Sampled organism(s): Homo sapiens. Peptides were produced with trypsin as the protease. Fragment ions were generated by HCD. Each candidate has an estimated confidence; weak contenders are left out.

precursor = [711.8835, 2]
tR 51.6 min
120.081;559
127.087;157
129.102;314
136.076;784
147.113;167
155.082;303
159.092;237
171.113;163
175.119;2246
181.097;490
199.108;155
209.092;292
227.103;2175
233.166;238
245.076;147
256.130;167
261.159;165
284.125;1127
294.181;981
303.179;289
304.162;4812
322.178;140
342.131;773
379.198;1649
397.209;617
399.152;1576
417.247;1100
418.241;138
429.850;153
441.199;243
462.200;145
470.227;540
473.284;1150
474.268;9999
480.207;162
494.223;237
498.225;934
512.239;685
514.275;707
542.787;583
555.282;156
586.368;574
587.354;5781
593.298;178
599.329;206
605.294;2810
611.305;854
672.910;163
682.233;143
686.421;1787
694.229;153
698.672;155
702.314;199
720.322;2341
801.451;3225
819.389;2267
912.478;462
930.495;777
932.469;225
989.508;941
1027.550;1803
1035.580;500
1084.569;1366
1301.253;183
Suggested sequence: QPIGPEDVLGLQ[+0.9840]R
Reliability: 99%
Modifications: deamidation on Q12; Theoretical neutral mass: 1421.7514 Da; Error: +0.7 ppm; Matched intensity: 83%; Bonds covered: 11 of 12; Source protein: Protein unc-119 homolog A (UNC119, Q13432); Protein's organism: Homo sapiens; Measured neutral mass: 1421.752 Da; Order not fixed by the main ion series: Q1-P2
Peak labels: y1 at 175.12, y2 at 304.16, y3 at 417.25, y4 at 474.27, y5 at 587.35, y6 at 686.42, y7 at 801.45, y8 at 930.50, y9 at 1027.55, y9^2+ at 514.28, y10 at 1084.57, y10^2+ at 542.79, y11^2+ at 599.33, y8-H2O at 912.48, b2-NH3 at 209.09, b3-NH3 at 322.18, b4-NH3 at 379.20, b6-NH3 at 605.29, b7-NH3 at 720.32, b8-NH3 at 819.39, b9-NH3 at 932.47, b10-NH3 at 989.51, int GP-CO at 127.09, int GP at 155.08, int IG at 171.11, int PE-CO at 199.11, int PE at 227.10, int ED at 245.08, int GPE at 284.13, int PED at 342.13, int IGPE at 397.21, int GPED at 399.15, int PEDV at 441.20, int PEDVLG at 611.31